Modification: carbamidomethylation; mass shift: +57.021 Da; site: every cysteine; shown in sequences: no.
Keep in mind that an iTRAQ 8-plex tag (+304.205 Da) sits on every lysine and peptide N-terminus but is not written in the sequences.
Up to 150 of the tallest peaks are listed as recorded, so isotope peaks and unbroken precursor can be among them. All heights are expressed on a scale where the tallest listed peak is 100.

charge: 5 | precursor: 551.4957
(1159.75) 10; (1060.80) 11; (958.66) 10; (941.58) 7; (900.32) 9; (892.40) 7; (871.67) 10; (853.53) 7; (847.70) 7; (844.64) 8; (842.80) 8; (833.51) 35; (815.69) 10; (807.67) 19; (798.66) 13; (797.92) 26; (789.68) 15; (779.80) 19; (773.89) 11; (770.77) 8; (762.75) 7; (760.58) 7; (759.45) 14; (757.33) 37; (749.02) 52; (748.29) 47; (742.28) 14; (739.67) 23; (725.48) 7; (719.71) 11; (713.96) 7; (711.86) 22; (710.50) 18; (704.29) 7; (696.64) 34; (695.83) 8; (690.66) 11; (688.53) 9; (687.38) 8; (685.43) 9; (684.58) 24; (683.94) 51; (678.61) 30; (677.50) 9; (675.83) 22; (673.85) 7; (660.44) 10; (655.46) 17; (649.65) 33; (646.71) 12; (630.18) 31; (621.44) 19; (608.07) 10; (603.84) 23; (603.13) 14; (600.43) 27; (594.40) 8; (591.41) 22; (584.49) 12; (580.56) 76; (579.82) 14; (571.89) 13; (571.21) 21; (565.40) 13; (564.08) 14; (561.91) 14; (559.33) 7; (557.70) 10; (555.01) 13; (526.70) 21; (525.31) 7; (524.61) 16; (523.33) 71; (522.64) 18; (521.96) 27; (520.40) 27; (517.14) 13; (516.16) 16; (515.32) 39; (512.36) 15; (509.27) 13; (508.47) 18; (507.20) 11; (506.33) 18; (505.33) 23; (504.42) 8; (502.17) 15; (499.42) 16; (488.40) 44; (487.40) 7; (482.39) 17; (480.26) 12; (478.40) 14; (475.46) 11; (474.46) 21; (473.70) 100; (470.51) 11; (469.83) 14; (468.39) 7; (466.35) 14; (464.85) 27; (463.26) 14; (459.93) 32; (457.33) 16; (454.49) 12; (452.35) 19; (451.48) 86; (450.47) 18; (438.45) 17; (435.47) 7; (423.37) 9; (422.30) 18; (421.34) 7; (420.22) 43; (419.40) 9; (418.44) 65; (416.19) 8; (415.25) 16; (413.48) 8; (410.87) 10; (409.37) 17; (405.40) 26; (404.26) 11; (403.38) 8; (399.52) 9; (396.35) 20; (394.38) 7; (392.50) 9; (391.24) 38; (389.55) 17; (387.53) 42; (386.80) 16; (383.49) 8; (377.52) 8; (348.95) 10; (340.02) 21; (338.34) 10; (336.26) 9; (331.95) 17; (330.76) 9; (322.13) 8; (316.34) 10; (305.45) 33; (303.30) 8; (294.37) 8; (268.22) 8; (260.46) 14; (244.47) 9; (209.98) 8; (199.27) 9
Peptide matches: unknown
Observed mass: 2752.442 Da

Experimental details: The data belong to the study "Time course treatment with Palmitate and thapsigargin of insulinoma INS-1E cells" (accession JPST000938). Material from Rattus rattus was analysed. Conditions of this sample: material: INS-1E insulinoma cells; strain: INS-1E. The proteins underwent trypsin digestion. Mass spectrometer: LTQ Orbitrap Velos. Fragmentation method: CID. MS2 resolution: low (0.5 m/z tolerance).